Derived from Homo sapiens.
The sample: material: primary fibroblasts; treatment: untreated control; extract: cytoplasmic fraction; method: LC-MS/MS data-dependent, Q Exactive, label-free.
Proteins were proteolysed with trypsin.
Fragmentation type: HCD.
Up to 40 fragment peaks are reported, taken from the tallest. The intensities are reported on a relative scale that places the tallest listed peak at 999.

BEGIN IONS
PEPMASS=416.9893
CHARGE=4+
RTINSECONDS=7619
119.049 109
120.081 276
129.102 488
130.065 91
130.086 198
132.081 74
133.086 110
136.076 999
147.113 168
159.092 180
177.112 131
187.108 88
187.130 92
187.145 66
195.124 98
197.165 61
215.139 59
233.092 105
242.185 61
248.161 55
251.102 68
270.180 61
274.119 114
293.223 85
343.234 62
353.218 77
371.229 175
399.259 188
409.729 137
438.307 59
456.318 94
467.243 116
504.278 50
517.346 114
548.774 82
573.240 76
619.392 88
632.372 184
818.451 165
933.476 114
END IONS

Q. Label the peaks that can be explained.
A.
m/z 147.11: y1 +K
m/z 248.16: y2 +T
m/z 517.35: y4 +RL
m/z 632.37: y5 +D
m/z 818.45: y6 +W
m/z 409.73: y6 2+
m/z 933.48: y7 +D
m/z 467.24: y7 2+
m/z 548.77: y8 2+ +Y
m/z 242.19: b2 +IK
m/z 456.32: b4 +LT
m/z 129.10: y1-H2O
m/z 130.09: y1-NH3
m/z 343.23: y3-H2O
m/z 438.31: b4-H2O
m/z 187.15: internal LT-CO
m/z 215.14: internal LT
m/z 573.24: internal DWDR
m/z 136.08: imm Y
m/z 159.09: imm W

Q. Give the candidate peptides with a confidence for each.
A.
#1 IKLTIYDWDRLTK (0.99)

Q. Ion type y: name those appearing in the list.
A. y1, y2, y4, y5, y6, y7 and y8.

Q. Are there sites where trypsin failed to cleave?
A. Cleavage did not occur after K2 and R10; the total is 2.

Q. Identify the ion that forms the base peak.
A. m/z 136.076 is labelled imm Y, which refers to the immonium ion of tyrosine.

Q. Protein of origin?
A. Myoferlin (MYOF, Q9NZM1), residues 438 to 450.